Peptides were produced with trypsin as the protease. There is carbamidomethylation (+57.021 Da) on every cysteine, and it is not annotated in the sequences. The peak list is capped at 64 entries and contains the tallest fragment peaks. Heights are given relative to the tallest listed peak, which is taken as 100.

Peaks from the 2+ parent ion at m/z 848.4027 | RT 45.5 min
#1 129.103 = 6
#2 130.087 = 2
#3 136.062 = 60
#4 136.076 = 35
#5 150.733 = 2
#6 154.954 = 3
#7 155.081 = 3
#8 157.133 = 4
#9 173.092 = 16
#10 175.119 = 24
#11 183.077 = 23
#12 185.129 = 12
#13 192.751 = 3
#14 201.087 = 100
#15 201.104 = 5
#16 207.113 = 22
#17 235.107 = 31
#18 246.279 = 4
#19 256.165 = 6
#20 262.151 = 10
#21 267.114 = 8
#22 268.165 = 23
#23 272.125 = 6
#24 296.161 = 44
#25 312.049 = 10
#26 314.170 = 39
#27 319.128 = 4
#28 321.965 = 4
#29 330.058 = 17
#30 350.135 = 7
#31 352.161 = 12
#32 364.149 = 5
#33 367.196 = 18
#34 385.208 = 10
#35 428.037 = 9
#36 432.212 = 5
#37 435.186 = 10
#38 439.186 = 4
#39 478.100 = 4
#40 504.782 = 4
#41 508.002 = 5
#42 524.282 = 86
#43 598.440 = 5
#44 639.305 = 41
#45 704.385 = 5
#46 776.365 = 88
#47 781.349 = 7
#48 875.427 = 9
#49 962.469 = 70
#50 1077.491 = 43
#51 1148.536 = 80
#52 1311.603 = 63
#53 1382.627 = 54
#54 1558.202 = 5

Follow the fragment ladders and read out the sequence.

Precursor at m/z 848.4027 and 2+, hence neutral mass 1694.791 Da.

y series, read from the C-terminus, starting from water plus a proton (19.018):
y1 175.119: +156.101 = R
y2 262.151: +87.032 = S
y4 524.282: +262.131 = a gap (could be V + Y, in either order)
y5 639.305: +115.023 = D
y6 776.365: +137.060 = H
y7 875.427: +99.062 = V
y8 962.469: +87.042 = S
y9 1077.491: +115.022 = D
y10 1148.536: +71.045 = A
y11 1311.603: +163.067 = Y
y12 1382.627: +71.024 = A
Delta mass, final y ion to intact peptide (MH+): 313.17 = unidentified residues

b ladder, starting at 1.007 for a proton, read from the N-terminus:
b2 201.087: +200.080 = a gap (could be A + E, in either order)
b3 314.170: +113.083 = L/I
b4 385.208: +71.038 = A

These steps get as far as [gap 200.080]LAYADSVHD[gap 262.131]SR, leaving the gaps open. L stands for leucine or isoleucine, which have the same mass.

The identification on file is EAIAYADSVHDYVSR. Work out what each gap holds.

EA weighs 200.080, for the gap of 200.080.
YV weighs 262.132, for the gap of 262.131.
Whole peptide: calculated 1694.790 Da, measured 1694.791.

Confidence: 99%
Ion assignments:
* 136.076 = Imm-Y
* 157.133 = internal AI-28
* 173.092 = a2
* 175.119 = y1
* 183.077 = b2-18
* 185.129 = internal AI
* 201.087 = b2
* 207.113 = internal AY-28
* 235.107 = internal AY
* 256.165 = internal AIA
* 262.151 = y2
* 296.161 = b3-18
* 314.170 = b3
* 350.135 = internal YAD
* 352.161 = internal VHD
* 367.196 = b4-18
* 385.208 = b4
* 524.282 = y4
* 639.305 = y5
* 776.365 = y6
* 875.427 = y7
* 962.469 = y8
* 1077.491 = y9
* 1148.536 = y10
* 1311.603 = y11
* 1382.627 = y12